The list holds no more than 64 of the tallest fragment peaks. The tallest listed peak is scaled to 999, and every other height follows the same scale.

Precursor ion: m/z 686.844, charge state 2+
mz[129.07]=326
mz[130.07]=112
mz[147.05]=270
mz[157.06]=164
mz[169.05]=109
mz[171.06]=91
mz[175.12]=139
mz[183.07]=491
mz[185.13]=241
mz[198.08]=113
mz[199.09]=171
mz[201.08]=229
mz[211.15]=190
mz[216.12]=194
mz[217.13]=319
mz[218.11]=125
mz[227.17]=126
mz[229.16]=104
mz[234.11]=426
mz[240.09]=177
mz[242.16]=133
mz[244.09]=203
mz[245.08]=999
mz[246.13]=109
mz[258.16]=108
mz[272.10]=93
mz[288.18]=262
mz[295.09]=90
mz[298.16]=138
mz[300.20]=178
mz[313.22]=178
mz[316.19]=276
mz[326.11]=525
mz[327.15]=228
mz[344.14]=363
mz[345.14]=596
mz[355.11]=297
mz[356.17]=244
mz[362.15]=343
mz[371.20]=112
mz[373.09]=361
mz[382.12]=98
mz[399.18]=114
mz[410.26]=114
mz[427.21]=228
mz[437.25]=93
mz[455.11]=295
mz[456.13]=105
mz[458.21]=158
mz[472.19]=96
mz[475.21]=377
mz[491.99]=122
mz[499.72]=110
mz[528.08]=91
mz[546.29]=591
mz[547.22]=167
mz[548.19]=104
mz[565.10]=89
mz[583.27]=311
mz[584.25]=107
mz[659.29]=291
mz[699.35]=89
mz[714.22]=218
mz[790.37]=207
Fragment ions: y1 +K = 147.05, y2 +S = 234.11, y3 +Q = 362.15, y4 +I = 475.21, y5 +A = 546.29, y6 +L = 659.29, y7 +M = 790.37, b2 +[-18.0106]-EV = 211.15, b3 +D = 326.11, b4 +E = 455.11, b5 +Q = 583.27, b6 +M = 714.22, y1-H2O = 129.07, y2-H2O = 216.12, y3-H2O = 344.14, y3-NH3 = 345.14, y4-NH3 = 458.21, b5-H2O = 565.10, a2 = 183.07, a3 = 298.16, a4 = 427.21, b4 isotope = 456.13, y5 isotope = 547.22, b5 isotope = 584.25
Proposed peptide: [-18.0106]-EVDEQMLAIQSK (high, 99%)
Calculated monoisotopic mass: 1371.6704 Da | Bonds covered: 10 of 11 | Precursor neutral mass: 1371.673 Da

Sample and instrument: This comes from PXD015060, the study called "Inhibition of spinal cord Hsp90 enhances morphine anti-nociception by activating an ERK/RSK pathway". Organism: Mus musculus. Experimental condition: material: spinal cord lysate; extract: SDS-PAGE gel slice, in-gel trypsin digest. The instrument in this experiment was Orbitrap Fusion Lumos. Fragments were measured at unit resolution, so match them within 0.5 m/z.